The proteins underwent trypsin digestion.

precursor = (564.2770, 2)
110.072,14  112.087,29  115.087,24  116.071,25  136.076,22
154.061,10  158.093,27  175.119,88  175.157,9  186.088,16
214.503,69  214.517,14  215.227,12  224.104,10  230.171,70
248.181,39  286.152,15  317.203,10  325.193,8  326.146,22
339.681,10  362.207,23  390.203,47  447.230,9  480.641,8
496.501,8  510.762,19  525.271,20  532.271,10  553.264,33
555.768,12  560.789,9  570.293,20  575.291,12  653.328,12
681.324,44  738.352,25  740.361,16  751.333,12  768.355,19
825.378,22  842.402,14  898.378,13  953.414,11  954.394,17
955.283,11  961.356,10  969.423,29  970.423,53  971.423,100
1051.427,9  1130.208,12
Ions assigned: immonium R-NH3 112.087, immonium Y 136.076, y(1)-NH3 158.093, y(1) 175.119, cleaved tag 230.171, y(2)-NH3 286.152, a(1) 362.207, b(1) 390.203, y(4) 447.230, a(2) 525.271, b(2) 553.264, parent-NH3²⁺ 555.768, y(5) 575.291, a(3) 653.328, b(3) 681.324, y(6) 738.352, a(4) 740.361, b(4)-NH3 751.333, b(4) 768.355, b(5) 825.378
Candidate: (tmt)-C(cam)YQSGQR (99%)
Chemical formula: C43[13C]4H75N14[15N]O15S
Matched intensity: 46%
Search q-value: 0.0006
Measured neutral mass: 1126.539 Da
Stretches of unproven order: none